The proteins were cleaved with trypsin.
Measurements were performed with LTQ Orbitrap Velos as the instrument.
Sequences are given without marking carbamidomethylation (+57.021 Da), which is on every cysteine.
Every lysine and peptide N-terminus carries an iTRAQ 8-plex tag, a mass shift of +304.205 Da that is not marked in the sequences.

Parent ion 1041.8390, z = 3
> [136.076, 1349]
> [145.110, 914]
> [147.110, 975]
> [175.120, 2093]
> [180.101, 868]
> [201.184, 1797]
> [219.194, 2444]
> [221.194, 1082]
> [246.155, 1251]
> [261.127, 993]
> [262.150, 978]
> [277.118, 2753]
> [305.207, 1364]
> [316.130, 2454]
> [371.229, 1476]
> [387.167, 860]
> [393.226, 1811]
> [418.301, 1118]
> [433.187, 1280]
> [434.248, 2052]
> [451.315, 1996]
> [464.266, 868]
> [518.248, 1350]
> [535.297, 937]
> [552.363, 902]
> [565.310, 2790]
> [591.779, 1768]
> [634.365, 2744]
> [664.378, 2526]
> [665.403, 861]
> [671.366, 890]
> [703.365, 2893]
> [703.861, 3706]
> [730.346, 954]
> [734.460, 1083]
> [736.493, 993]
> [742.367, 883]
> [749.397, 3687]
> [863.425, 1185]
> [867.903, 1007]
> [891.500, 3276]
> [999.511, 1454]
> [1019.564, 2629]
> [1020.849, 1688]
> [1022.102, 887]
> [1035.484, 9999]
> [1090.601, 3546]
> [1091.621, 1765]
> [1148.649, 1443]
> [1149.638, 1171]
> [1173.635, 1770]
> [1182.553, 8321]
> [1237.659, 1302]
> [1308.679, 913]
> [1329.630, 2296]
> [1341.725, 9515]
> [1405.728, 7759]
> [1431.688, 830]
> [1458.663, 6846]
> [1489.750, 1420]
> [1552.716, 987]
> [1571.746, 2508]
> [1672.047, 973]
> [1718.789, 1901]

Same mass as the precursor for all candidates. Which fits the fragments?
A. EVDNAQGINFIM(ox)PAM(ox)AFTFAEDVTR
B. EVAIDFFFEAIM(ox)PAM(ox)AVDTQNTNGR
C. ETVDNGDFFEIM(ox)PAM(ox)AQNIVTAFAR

Option C, ETVDNGDFFEIM(ox)PAM(ox)AQNIVTAFAR.

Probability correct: 99%
Interpreted peaks:
- y1, 175.120
- y2, 246.155
- internal-IM(ox), 261.127
- internal-FE, 277.118
- internal-M(ox)PA, 316.130
- internal-PAM(ox)A, 387.167
- y3, 393.226
- b1, 434.248
- y4, 464.266
- b2, 535.297
- y5, 565.310
- b3, 634.365
- y6, 664.378
- y13-64^2+, 671.366
- y13^2+, 703.365
- y13^2+ isotope, 703.861
- b4, 749.397
- b5, 863.425
- y8, 891.500
- y9, 1019.564
- b7, 1035.484
- y10, 1090.601
- y11-64, 1173.635
- b8, 1182.553
- y11, 1237.659
- y12, 1308.679
- b9, 1329.630
- y13-64, 1341.725
- y13, 1405.728
- b10, 1458.663
- b11, 1571.746
- b12, 1718.789